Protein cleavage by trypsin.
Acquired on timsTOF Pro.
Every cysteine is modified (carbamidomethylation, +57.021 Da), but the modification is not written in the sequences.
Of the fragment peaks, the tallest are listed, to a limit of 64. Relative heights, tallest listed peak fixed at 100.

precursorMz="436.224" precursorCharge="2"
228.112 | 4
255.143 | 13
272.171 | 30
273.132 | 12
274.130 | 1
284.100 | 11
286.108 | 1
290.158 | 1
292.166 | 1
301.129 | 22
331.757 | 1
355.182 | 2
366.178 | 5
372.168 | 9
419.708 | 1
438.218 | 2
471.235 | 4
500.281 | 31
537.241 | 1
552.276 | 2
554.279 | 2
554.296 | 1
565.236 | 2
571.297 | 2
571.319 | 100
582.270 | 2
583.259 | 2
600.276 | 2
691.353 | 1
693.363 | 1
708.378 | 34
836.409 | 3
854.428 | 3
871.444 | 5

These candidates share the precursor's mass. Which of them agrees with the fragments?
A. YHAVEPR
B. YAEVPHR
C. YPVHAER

A, sequence YHAVEPR. Per candidate, the matched b and y ions number 8 for A, 1 for B and 1 for C.

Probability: 0.99
Fragment assignments: y2-NH3 at 255.143, y2 at 272.171, a2 at 273.132, b2 at 301.129, b3 at 372.168, b4 at 471.235, y4 at 500.281, y5-NH3 at 554.296, y5 at 571.319, b5-H2O at 582.270, b5 at 600.276, y6-NH3 at 691.353, y6 at 708.378, precursor at 871.444